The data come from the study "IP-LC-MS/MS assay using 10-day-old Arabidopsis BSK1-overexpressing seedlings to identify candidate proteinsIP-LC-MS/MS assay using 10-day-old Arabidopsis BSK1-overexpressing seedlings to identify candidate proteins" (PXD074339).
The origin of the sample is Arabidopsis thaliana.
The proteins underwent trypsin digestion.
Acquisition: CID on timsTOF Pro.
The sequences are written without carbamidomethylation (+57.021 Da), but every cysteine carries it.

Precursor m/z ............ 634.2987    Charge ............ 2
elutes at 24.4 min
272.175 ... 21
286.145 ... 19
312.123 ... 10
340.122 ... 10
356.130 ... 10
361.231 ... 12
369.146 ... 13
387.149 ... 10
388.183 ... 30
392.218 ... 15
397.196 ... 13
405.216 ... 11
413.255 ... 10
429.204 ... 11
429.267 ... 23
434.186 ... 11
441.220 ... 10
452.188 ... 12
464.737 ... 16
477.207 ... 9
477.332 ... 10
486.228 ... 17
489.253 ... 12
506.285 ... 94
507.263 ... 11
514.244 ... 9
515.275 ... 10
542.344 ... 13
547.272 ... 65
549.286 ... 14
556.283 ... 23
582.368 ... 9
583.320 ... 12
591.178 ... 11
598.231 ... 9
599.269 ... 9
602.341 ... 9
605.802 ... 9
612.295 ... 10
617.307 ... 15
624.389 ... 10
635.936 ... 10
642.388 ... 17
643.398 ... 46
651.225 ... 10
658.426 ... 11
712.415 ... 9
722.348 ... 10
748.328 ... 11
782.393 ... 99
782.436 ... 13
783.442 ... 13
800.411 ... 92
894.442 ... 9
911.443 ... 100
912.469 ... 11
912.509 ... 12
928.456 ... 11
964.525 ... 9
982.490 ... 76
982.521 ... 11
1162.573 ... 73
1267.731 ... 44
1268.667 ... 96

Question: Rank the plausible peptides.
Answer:
- GVEAEFEPHPR - 90%

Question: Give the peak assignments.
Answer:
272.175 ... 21 y2
286.145 ... 19 b3
312.123 ... 10 unknown
340.122 ... 10 unknown
356.130 ... 10 unknown
361.231 ... 12 unknown
369.146 ... 13 unknown
387.149 ... 10 unknown
388.183 ... 30 unknown
392.218 ... 15 unknown
397.196 ... 13 unknown
405.216 ... 11 unknown
413.255 ... 10 unknown
429.204 ... 11 int VEAE
429.267 ... 23 unknown
434.186 ... 11 unknown
441.220 ... 10 unknown
452.188 ... 12 unknown
464.737 ... 16 unknown
477.207 ... 9 unknown
477.332 ... 10 unknown
486.228 ... 17 b5
489.253 ... 12 y4-NH3
506.285 ... 94 y4
507.263 ... 11 unknown
514.244 ... 9 unknown
515.275 ... 10 unknown
542.344 ... 13 unknown
547.272 ... 65 y9-H2O++
549.286 ... 14 unknown
556.283 ... 23 unknown
582.368 ... 9 unknown
583.320 ... 12 unknown
591.178 ... 11 unknown
598.231 ... 9 unknown
599.269 ... 9 unknown
602.341 ... 9 unknown
605.802 ... 9 y10++
612.295 ... 10 unknown
617.307 ... 15 y5-H2O
624.389 ... 10 unknown
635.936 ... 10 unknown
642.388 ... 17 unknown
643.398 ... 46 unknown
651.225 ... 10 unknown
658.426 ... 11 unknown
712.415 ... 9 unknown
722.348 ... 10 unknown
748.328 ... 11 unknown
782.393 ... 99 y6
782.436 ... 13 unknown
783.442 ... 13 unknown
800.411 ... 92 unknown
894.442 ... 9 unknown
911.443 ... 100 y7
912.469 ... 11 unknown
912.509 ... 12 unknown
928.456 ... 11 unknown
964.525 ... 9 unknown
982.490 ... 76 y8
982.521 ... 11 unknown
1162.573 ... 73 unknown
1267.731 ... 44 unknown
1268.667 ... 96 unknown

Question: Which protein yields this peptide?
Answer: Glycerol-3-phosphate dehydrogenase [NAD(+)] At3g07690, cytosolic (At3g07690, Q9S785), residues 190 to 200 (shared; other genes: 2).

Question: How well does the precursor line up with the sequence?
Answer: Referenced to the computed m/z of 634.3069, the error is -13.0 ppm.

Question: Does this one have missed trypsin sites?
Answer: None were missed.